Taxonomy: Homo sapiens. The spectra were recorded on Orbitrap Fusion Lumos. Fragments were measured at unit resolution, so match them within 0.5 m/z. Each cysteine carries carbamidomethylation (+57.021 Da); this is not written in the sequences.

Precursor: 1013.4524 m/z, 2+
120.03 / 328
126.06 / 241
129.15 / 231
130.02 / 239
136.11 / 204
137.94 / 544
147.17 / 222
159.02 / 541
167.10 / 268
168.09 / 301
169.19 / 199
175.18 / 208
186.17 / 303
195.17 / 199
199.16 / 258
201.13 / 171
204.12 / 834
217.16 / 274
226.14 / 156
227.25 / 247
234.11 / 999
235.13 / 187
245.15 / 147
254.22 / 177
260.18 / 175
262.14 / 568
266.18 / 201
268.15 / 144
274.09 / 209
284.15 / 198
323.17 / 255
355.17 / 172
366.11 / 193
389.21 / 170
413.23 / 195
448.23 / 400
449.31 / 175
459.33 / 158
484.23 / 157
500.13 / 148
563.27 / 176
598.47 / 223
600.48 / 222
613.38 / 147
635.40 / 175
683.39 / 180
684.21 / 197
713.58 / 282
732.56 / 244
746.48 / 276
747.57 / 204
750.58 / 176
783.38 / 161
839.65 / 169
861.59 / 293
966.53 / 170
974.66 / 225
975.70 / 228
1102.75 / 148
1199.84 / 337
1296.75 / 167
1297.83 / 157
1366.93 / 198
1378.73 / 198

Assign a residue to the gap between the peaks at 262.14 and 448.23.
The separation is 186.09, consistent with tryptophan (W) at residue mass 186.08.

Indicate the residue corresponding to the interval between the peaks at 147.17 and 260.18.
Difference 113.01, in line with leucine or isoleucine (L/I) (residue mass 113.08).

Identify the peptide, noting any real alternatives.
NFWDPS[+79.9663]PQLDTQQEIK (prob. 99%)

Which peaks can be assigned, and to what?
147.17 y1 | 260.18 y2 | 389.21 y3 | 746.48 y6 | 861.59 y7 | 974.66 y8 | 1102.75 y9 | 1199.84 y10 | 600.48 y10(2+) | 1366.93 y11 | 732.56 y12(2+) | 262.14 b2 | 448.23 b3 | 563.27 b4 | 129.15 y1-H2O | 245.15 b2-NH3 | 234.11 a2 | 120.03 F immonium | 159.02 W immonium

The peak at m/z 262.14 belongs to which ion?
Identity of m/z 262.14: b2 - the first 2 residues (NF), charge 1+.

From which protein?
WD repeat-containing protein 41 (WDR41, Q9HAD4), residues 261 to 276.

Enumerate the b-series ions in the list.
b2, b3 and b4.